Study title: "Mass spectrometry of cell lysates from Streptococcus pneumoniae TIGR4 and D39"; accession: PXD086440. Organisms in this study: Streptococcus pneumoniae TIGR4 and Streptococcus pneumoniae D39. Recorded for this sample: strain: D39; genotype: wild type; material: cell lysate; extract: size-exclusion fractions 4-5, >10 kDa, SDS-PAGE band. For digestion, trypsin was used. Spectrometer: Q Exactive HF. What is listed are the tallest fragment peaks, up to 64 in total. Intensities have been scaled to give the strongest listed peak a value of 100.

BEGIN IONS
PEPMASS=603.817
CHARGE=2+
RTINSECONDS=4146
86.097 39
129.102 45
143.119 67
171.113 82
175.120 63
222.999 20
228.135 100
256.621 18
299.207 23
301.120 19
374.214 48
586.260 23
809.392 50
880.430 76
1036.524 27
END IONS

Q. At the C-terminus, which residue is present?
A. That is arginine (R).

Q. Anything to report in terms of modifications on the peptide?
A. No, none.

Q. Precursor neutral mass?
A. Evaluating 2 × (m/z − 1.00728) gives 1205.619 Da.

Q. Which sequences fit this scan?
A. VAGVAGYLWDR
Assignment confidence: near certain

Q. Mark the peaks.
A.
228.135  b3+
171.113  b2+
880.430  y7+
143.119  a2+
175.120  y1+
809.392  y6+
86.097  imm(L/I)
1036.524  y9+

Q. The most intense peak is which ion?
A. At m/z 228.135 the ion is b3+, which denotes the first 3 residues (VAG), charge 1+.

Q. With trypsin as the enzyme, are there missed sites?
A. Count: 0.

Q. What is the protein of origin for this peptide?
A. Immunoglobulin A1 protease (iga, Q59947, Streptococcus pneumoniae), residues 996 to 1006.